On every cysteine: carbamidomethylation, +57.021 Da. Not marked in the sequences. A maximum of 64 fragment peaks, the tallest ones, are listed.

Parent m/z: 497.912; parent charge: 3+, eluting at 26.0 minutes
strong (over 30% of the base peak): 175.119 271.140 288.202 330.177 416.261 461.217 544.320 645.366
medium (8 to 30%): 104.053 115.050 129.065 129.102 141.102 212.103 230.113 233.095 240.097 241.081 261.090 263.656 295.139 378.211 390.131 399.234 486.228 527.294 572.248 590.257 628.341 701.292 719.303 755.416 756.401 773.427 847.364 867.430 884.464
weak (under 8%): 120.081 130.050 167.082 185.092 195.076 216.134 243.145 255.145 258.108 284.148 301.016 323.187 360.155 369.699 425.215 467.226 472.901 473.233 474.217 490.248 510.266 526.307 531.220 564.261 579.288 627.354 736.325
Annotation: [(175.12, "y1"), (288.20, "y2"), (416.26, "y3"), (544.32, "y4"), (645.37, "y5"), (323.19, "y5^2"), (773.43, "y6"), (330.18, "b2"), (461.22, "b3"), (590.26, "b4"), (719.30, "b5"), (360.16, "b5^2"), (847.36, "b6"), (399.23, "y3-17"), (526.31, "y4-18"), (527.29, "y4-17"), (627.35, "y5-18"), (628.34, "y5-17"), (755.42, "y6-18"), (756.40, "y6-17"), (378.21, "y6-18^2"), (884.46, "y7-18"), (572.25, "b4-18"), (701.29, "b5-18"), (212.10, "internal QT-18"), (230.11, "internal QT"), (233.10, "internal ME-28"), (240.10, "internal EQ-18"), (258.11, "internal EQ"), (261.09, "internal ME"), (390.13, "internal MEE"), (486.23, "internal QTQQ"), (104.05, "immonium M")]
Candidates, best first:
1) SK[GG]MEEQTQQIR [firm]
Modified residues: a diglycine remnant of ubiquitin on K2
Elemental formula: C59H102N20O23S
Calculated mass: 1490.7147 Da
Cleavages seen: 9 of 10
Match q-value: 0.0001
Source protein: Apolipoprotein E (Apoe, P08226)
Residues the ladder does not order: S1-K2

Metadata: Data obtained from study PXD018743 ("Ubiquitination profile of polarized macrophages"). Organism(s): Mus musculus. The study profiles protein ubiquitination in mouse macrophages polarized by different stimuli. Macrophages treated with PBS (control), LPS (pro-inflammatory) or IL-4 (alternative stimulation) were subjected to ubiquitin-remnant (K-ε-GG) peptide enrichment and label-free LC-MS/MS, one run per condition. Sample details: material: macrophages; treatment: interleukin-4; extract: K-ε-GG ubiquitin remnant peptide enrichment. Proteolytic enzyme: trypsin. MS instrument: Q Exactive | fragmentation: HCD.